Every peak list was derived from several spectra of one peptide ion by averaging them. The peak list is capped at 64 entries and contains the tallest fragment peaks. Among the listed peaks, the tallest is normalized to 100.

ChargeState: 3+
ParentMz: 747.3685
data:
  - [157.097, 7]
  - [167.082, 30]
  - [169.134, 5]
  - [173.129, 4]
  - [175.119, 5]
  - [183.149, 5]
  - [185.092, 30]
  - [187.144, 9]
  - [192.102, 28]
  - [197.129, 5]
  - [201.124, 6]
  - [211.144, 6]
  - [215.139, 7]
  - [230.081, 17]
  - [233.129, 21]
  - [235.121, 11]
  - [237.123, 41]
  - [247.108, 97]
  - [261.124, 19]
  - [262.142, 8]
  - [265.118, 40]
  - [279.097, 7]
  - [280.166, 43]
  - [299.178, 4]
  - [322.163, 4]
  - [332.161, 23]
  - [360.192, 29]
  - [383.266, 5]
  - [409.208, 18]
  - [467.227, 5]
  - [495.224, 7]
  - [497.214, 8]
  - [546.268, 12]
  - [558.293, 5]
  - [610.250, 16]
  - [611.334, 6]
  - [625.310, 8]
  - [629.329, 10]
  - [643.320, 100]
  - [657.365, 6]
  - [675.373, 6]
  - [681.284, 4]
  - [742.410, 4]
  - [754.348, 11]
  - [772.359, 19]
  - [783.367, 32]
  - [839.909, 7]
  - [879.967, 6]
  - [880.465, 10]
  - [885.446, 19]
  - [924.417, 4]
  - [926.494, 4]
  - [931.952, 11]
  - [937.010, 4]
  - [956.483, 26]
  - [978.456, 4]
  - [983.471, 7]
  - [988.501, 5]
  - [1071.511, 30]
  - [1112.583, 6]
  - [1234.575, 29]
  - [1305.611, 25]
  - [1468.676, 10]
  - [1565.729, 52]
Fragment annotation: 157.10 (internal PS-CO); 167.08 (internal PS-H2O); 173.13 (internal SL-CO); 183.15 (internal LP-CO); 185.09 (internal PS); 187.14 (internal TL-CO); 197.13 (internal TL-H2O); 201.12 (internal SL); 211.14 (internal LP); 215.14 (internal TL); 233.13 (internal PY-CO); 235.12 (internal PH); 237.12 (a2+); 247.11 (b2-H2O+); 261.12 (internal PY); 262.14 (y2+); 265.12 (b2+); 279.10 (internal YD); 322.16 (y5++); 332.16 (internal PYA); 360.19 (b3-H2O+); 409.21 (y3+); 495.22 (internal PYAY); 497.21 (internal PHFD); 546.27 (y4+); 558.29 (internal PSLPY); 610.25 (internal PYAYD); 625.31 (y5-H2O+); 629.33 (internal PSLPYA); 643.32 (y5+); 657.37 (b6-H2O+); 675.37 (b6+); 681.28 (internal PYAYDA); 754.35 (y6-H2O+); 772.36 (y6+); 783.37 (y13++); 839.91 (y14++); 885.45 (y7+); 931.95 (y16++); 956.48 (y8+); 988.50 (y17++); 1071.51 (y9+); 1234.58 (y10+); 1305.61 (y11+); 1468.68 (y12+); 1565.73 (y13+)
Peptide call: YTLPSLPYAYDALEPHFDK (near certain)
Modifications: none
Molecular formula: C107H150N22O31
Theoretical neutral mass: 2239.0837 Da
Cleavages seen: 15 of 18

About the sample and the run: Sample origin: Escherichia coli. Fragmentation was carried out by HCD.